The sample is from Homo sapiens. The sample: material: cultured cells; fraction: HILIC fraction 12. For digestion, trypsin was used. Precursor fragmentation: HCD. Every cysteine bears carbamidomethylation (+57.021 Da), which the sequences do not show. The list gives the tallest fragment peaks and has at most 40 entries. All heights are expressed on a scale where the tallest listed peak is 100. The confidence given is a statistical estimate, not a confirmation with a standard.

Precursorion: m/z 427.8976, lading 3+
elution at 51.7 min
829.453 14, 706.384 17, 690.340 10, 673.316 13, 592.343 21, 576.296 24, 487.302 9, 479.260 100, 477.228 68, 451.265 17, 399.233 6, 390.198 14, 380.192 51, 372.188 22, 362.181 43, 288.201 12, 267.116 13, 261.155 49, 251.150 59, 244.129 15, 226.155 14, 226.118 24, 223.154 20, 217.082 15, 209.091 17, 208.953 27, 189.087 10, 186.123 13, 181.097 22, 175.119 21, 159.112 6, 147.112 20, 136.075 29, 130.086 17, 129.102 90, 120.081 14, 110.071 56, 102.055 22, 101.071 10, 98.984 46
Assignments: y1 +K 147.112; y2 +N 261.155; y3 +E 390.198; y4 +S 477.228; y5 +V 576.296; y6 +N 690.340; b2 +HL 251.150; b3 +E 380.192; b4 +V 479.260; b5 +L 592.343; b6 +N 706.384; y1-H2O 129.102; y1-NH3 130.086; y2-NH3 244.129; y3-H2O 372.188; y6-NH3 673.316; b3-H2O 362.181; a2 223.154; a4 451.265; int SE-CO 189.087; int SE 217.082; E immonium 102.055; H immonium 110.071
Best match: HLEVLNVSENK, probability 0.99
Modifications: none
Precursor error: -1.2 ppm
Explained intensity: 72%
Cleavages seen: 9 of 10
Residues the ladder does not order: H1-L2